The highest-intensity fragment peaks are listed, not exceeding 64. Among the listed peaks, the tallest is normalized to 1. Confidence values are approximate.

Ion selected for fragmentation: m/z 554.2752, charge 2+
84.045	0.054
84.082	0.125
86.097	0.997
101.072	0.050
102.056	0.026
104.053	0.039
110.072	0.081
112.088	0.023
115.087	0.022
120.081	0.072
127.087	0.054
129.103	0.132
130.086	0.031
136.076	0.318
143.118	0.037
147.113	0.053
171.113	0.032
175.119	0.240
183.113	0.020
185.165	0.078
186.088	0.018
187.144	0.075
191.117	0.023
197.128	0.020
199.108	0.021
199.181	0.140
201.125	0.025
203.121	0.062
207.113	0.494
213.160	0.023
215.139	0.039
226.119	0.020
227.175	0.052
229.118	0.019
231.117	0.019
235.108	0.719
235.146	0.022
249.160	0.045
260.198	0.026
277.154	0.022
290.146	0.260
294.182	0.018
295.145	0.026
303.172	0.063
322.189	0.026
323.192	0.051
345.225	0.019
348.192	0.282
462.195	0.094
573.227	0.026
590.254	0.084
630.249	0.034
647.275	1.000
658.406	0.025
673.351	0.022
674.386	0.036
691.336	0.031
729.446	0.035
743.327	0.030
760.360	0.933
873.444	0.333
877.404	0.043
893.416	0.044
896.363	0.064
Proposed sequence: AYILGQGDDR
Reliability: high
Molecular formula: C47H74N14O17
Precursor error: +0.2 ppm
Bonds covered: 7 of 9
Source protein: Dimethyl sulfoxide reductase subunit A (HWQ14_17330, A0A7H8UII7)
Position in protein: 333-342
Observed mass: 1106.536 Da
Explained peaks: y6 = 647.275 | Imm-L/I = 86.097 | y7 = 760.360 | b2 = 235.108 | a2 = 207.113 | y8 = 873.444 | Imm-Y = 136.076 | b3 = 348.192 | y2 = 290.146 | y1 = 175.119 | internal IL-CO = 199.181 | y4 = 462.195 | y5 = 590.254 | Imm-Q-NH3 = 84.045 | internal IL = 227.175 | Imm-Q = 101.072 | internal YI-CO = 249.160 | internal LG-CO = 143.118 | y6-NH3 = 630.249 | internal LG = 171.113 | y7-NH3 = 743.327 | y5-NH3 = 573.227 | Imm-R-NH3 = 112.088 | internal YI = 277.154 | internal GQ = 186.088

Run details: Taxonomy: Enterobacter cloacae. The proteins underwent trypsin digestion. Instrument used: Q Exactive Plus. Where isotope peaks gave a fragment's charge, it was converted to its singly charged m/z.